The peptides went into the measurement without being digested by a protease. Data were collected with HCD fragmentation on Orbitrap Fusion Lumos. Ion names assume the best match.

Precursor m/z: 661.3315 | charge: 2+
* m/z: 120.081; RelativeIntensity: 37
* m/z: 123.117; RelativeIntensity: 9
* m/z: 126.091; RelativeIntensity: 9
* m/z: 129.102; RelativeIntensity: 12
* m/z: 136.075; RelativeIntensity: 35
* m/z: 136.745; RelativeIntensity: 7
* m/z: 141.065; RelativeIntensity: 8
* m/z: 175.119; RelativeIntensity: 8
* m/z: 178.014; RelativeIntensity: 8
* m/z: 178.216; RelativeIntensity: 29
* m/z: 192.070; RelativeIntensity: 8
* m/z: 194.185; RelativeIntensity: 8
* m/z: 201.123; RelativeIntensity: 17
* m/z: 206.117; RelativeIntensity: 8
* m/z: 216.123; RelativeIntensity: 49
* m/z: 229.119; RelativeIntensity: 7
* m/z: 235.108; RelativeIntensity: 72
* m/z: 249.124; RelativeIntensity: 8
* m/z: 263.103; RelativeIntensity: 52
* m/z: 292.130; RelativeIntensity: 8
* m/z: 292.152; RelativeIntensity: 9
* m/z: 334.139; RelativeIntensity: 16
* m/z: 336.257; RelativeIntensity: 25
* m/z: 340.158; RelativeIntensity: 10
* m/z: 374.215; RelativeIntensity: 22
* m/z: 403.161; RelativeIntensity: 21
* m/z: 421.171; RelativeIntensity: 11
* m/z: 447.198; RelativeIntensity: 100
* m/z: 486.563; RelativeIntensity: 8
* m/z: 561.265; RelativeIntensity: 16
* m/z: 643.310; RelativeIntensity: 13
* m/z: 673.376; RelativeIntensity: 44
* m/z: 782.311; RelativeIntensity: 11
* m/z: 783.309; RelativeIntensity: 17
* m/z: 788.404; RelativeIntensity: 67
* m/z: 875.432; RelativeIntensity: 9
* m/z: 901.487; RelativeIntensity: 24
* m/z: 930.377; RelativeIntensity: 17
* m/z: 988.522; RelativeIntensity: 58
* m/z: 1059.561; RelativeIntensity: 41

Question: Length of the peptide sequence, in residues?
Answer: It has 11 residues.

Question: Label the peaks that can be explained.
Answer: 175.119 = y1, 374.215 = y3, 673.376 = y5, 788.404 = y6, 901.487 = y7, 988.522 = y8, 1059.561 = y9, 263.103 = b2, 334.139 = b3, 421.171 = b4, 403.161 = b4-H2O, 235.108 = a2, 201.123 = internal SI, 229.119 = internal ID, 120.081 = imm. F

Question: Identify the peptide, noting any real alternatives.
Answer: DFASIDWLAQR
Est. probability: 99%